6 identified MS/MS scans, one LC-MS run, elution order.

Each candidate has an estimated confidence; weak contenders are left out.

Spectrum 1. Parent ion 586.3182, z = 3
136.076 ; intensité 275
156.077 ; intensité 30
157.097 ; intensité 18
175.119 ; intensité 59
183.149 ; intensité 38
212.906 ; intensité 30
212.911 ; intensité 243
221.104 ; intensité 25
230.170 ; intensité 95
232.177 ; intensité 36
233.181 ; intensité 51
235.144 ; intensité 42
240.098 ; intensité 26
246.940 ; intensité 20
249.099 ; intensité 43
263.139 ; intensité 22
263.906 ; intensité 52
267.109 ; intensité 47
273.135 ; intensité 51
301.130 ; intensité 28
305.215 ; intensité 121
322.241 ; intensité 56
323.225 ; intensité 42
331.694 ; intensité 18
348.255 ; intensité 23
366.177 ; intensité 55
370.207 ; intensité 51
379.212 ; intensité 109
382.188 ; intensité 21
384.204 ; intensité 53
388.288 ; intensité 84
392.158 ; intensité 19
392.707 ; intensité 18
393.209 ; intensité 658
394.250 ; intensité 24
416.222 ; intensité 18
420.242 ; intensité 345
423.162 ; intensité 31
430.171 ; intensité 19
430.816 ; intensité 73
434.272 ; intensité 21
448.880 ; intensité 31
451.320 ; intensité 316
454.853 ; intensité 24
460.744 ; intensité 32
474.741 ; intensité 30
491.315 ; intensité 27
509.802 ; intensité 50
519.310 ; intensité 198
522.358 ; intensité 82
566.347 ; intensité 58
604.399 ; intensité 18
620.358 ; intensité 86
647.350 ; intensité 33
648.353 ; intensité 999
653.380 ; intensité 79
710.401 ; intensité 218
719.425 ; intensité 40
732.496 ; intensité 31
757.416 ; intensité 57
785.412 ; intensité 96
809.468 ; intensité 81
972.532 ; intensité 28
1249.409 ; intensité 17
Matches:
1. (+304.21)-DVEHYVGSDK(+304.21)	almost certain, 99%
Cleavages seen: 9 of 9
Observed mass: 1755.933 Da
Peak annotations: {"b3": 648.353, "b4++": 393.209, "b1": 420.242, "y1": 451.320, "imm. Y": 136.076, "y4": 710.401, "b2": 519.310, "cleaved tag": 305.215, "b4": 785.412, "a3": 620.358, "y5": 809.468, "y3": 653.380, "y2": 566.347, "a4": 757.416, "internal-VEH": 366.177, "b4-H2O++": 384.204, "internal-HY-CO": 273.135, "internal-EH": 267.109, "internal-EH-H2O": 249.099, "internal-YV-CO": 235.144, "b5++": 474.741, "internal-HY": 301.130, "y6": 972.532, "a2": 491.315, "internal-YV": 263.139, "internal-EHY": 430.171, "internal-VG": 157.097}

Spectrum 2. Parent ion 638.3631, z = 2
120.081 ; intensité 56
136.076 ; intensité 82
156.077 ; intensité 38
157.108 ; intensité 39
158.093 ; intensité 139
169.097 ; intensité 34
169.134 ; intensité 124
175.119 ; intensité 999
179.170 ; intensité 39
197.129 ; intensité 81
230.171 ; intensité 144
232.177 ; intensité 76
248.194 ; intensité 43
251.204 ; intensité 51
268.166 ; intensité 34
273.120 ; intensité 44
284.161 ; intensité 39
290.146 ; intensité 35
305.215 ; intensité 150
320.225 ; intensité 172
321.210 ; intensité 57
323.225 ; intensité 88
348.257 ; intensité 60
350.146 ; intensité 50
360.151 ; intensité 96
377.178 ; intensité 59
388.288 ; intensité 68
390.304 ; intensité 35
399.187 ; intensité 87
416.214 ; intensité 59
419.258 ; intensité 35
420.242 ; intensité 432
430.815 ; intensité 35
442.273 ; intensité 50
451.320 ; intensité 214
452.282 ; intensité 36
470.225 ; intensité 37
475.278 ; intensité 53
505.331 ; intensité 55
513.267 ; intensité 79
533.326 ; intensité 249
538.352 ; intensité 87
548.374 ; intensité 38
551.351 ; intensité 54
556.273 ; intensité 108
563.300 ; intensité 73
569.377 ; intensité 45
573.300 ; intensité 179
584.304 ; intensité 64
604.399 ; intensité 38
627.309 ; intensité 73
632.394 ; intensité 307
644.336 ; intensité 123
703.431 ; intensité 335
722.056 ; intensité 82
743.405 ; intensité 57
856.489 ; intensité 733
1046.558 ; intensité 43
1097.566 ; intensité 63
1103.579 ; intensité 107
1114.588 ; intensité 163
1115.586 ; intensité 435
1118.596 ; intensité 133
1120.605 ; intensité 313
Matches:
1. (+304.21)-DLVAPVSDR	almost certain, 99%
Cleavages seen: 7 of 8
Observed mass: 1274.712 Da
Peak annotations: {"y1": 175.119, "y8": 856.489, "b1": 420.242, "b4": 703.431, "b3": 632.394, "b2": 533.326, "y5": 573.300, "cleaved tag": 305.215, "y1-NH3": 158.093, "internal-PV-CO": 169.134, "y6": 644.336, "y5-NH3": 556.273, "y3-NH3": 360.151, "internal-PVSD": 399.187, "internal-PV": 197.129, "y6-NH3": 627.309, "y3": 377.178, "y7": 743.405, "a2": 505.331, "y2-NH3": 273.120, "y1-H2O": 157.108, "internal-PVS": 284.161, "a3": 604.399, "y2": 290.146, "internal-AP": 169.097, "internal-VAP": 268.166}

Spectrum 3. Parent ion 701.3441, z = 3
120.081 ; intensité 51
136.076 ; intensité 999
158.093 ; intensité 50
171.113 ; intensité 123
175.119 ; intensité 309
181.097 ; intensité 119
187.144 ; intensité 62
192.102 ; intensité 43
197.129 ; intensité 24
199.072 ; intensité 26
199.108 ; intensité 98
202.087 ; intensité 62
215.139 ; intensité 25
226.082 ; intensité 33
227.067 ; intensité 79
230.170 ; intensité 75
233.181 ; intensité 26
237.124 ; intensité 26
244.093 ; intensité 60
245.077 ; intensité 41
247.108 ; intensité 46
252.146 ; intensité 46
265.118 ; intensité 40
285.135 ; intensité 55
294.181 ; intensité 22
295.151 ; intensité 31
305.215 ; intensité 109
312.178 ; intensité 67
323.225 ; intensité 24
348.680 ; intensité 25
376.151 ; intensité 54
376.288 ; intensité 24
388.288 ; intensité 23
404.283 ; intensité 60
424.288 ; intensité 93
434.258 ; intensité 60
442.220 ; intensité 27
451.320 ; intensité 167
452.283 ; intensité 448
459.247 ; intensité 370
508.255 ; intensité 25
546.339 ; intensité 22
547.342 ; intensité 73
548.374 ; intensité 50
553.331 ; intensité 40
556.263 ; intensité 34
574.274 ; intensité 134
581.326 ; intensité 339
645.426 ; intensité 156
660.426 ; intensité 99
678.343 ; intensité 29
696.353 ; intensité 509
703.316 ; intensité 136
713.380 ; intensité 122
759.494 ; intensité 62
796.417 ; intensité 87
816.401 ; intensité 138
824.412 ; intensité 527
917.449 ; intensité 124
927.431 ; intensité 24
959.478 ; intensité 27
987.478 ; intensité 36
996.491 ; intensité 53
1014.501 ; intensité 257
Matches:
1. (+304.21)-FEDQYTPTIEDFHR	almost certain, 99%
Cleavages seen: 13 of 13
Observed mass: 2101.010 Da
Peak annotations: {"imm. Y": 136.076, "b4": 824.412, "b3": 696.353, "b1": 452.283, "y3": 459.247, "b2": 581.326, "y1": 175.119, "y8": 1014.501, "y6": 816.401, "y5": 703.316, "y4": 574.274, "y7": 917.449, "internal-TP-CO": 171.113, "internal-TP-H2O": 181.097, "cleaved tag": 305.215, "internal-TP": 199.108, "a1": 424.288, "a4": 796.417, "internal-ED-H2O": 227.067, "y2": 312.178, "internal-TI-CO": 187.144, "internal-DQ": 244.093, "internal-FH": 285.135, "y8-H2O": 996.491, "imm. F": 120.081, "y1-NH3": 158.093, "internal-YT-H2O": 247.108, "internal-ED": 245.077, "internal-YT": 265.118, "a2": 553.331, "b5": 987.478, "y4-H2O": 556.263, "y2-NH3": 295.151, "b3-H2O": 678.343, "y3-NH3": 442.220, "a5": 959.478, "internal-YT-CO": 237.124, "internal-TI": 215.139, "internal-TI-H2O": 197.129}

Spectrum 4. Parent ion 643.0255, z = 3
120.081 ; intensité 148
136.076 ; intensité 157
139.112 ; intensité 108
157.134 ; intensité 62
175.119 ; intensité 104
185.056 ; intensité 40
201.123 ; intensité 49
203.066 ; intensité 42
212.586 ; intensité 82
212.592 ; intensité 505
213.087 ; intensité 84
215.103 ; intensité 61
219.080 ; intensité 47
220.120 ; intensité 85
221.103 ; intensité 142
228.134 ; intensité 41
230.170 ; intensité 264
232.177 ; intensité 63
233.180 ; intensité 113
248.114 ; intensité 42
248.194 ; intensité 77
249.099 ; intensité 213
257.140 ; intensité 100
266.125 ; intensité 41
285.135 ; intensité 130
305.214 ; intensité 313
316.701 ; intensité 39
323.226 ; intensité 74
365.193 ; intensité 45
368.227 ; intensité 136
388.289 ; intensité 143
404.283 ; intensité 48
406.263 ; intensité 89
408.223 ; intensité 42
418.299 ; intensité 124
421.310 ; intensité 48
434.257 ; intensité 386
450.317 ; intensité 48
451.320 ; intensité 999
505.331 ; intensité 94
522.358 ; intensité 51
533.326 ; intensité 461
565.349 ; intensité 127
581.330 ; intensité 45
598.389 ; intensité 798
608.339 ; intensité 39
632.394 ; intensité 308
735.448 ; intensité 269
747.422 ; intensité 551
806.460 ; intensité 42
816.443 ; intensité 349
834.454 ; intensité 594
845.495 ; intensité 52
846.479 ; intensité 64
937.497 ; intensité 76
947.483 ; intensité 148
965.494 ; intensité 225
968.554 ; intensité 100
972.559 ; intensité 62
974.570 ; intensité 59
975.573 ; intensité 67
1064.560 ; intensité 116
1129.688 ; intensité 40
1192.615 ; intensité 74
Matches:
1. (+304.21)-EVVDSMVQHFK(+304.21)	almost certain, 99%
Cleavages seen: 10 of 10
Observed mass: 1926.055 Da
Peak annotations: {"y1": 451.320, "y2": 598.389, "b5": 834.454, "b4": 747.422, "b2": 533.326, "b1": 434.257, "b5-H2O": 816.443, "cleaved tag": 305.214, "b3": 632.394, "y3": 735.448, "b6": 965.494, "b6-H2O": 947.483, "imm. F": 120.081, "y3++": 368.227, "internal-HF": 285.135, "b7": 1064.560, "internal-HF-CO": 257.140, "a2": 505.331, "a1": 406.263, "a6": 937.497, "b8": 1192.615, "y4-NH3": 846.479, "internal-VD": 215.103, "y4-H2O": 845.495, "internal-SM": 219.080, "internal-VQH": 365.193, "internal-DS": 203.066, "a5": 806.460, "internal-VQ": 228.134, "internal-QH": 266.125, "internal-DS-H2O": 185.056}

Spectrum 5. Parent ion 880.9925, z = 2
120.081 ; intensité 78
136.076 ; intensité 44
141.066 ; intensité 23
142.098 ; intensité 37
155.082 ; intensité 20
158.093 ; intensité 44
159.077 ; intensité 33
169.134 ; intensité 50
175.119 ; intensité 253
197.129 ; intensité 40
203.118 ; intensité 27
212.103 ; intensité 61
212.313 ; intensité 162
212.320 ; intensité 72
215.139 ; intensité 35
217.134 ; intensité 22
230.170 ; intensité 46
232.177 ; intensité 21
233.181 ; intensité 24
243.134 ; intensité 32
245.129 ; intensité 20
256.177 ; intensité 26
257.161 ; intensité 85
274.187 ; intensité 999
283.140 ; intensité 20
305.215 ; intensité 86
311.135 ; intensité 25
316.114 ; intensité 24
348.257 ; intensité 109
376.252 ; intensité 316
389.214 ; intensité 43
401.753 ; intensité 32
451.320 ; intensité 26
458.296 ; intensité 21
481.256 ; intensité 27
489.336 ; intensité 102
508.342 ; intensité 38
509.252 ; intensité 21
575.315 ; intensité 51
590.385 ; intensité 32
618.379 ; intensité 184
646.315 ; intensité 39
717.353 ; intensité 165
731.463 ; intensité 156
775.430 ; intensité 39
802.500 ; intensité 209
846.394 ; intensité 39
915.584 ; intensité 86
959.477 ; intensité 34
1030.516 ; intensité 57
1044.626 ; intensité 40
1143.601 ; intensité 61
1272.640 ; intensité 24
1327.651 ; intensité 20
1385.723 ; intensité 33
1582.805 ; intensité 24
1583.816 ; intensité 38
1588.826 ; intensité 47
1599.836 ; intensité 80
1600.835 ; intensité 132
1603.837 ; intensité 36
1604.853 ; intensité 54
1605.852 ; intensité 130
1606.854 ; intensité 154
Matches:
1. (+304.21)-ALELAIEAGAEDVR	almost certain, 99%
Cleavages seen: 11 of 13
Observed mass: 1759.970 Da
Peak annotations: {"y2": 274.187, "b1": 376.252, "y1": 175.119, "b5": 802.500, "b3": 618.379, "y7": 717.353, "b4": 731.463, "a1": 348.257, "b2": 489.336, "cleaved tag": 305.215, "b6": 915.584, "y2-NH3": 257.161, "y11": 1143.601, "y10": 1030.516, "y1-NH3": 158.093, "y3": 389.214, "b7": 1044.626, "y6": 646.315, "y8": 846.394, "internal-LE-CO": 215.139, "y9": 959.477, "y13": 1385.723, "a3": 590.385, "internal-LE": 243.134, "y2-H2O": 256.177, "internal-AED": 316.114, "y12": 1272.640}

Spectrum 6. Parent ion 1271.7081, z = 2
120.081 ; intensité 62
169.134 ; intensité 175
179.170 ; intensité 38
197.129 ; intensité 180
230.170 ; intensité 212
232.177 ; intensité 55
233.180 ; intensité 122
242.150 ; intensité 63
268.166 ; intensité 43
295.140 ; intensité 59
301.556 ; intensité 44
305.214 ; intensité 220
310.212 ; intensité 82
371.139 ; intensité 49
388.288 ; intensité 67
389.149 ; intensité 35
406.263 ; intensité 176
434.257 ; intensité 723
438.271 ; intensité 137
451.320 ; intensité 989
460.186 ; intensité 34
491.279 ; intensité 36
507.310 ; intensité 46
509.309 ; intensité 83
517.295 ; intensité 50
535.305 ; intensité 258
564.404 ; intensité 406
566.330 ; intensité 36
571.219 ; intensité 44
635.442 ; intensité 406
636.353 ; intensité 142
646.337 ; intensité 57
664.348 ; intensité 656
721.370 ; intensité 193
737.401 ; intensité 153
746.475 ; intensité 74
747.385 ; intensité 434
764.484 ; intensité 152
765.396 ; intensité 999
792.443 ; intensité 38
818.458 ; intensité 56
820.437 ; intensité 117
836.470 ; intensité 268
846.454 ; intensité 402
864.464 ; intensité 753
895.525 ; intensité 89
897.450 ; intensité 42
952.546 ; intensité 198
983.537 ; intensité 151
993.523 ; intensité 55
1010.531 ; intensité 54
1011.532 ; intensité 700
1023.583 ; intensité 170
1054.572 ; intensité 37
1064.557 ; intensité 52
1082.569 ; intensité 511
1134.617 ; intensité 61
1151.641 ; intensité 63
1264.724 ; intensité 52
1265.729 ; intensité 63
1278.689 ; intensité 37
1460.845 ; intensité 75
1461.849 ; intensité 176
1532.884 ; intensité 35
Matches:
1. (+304.21)-ETETVFAPVIQAGMEALK(+304.21)	almost certain, 99%
Cleavages seen: 16 of 17
Observed mass: 2541.402 Da
Peak annotations: {"b4": 765.396, "y1": 451.320, "b5": 864.464, "b1": 434.257, "b6": 1011.532, "b3": 664.348, "b7": 1082.569, "b4-H2O": 747.385, "y3": 635.442, "y2": 564.404, "b5-H2O": 846.454, "a5": 836.470, "b2": 535.305, "cleaved tag": 305.214, "y6": 952.546, "internal-PV": 197.129, "a1": 406.263, "internal-PV-CO": 169.134, "y7": 1023.583, "a4": 737.401, "y4": 764.484, "a6": 983.537, "a3": 636.353, "internal-PVIQ": 438.271, "y5": 895.525, "internal-PVIQA": 509.309, "internal-PVI": 310.212, "y11": 1460.845, "y4-H2O": 746.475, "y9 iso1": 1265.729, "y8": 1151.641, "internal-IQ": 242.150, "imm. F": 120.081, "y8-NH3": 1134.617, "b3-H2O": 646.337, "b6-H2O": 993.523, "y9": 1264.724, "b7-H2O": 1064.557, "b2-H2O": 517.295, "a2": 507.310, "internal-APV": 268.166, "b9": 1278.689, "a7": 1054.572, "internal-PVIQAG": 566.330, "internal-AGME": 389.149}

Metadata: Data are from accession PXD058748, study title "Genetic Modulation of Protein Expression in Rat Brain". Taxon: Rattus norvegicus. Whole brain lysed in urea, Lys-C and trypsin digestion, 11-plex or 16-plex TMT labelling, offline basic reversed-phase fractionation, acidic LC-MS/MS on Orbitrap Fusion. Sample conditions: material: whole brain. Digestion of the proteins employed trypsin. Instrument = Orbitrap Fusion; fragmentation = HCD.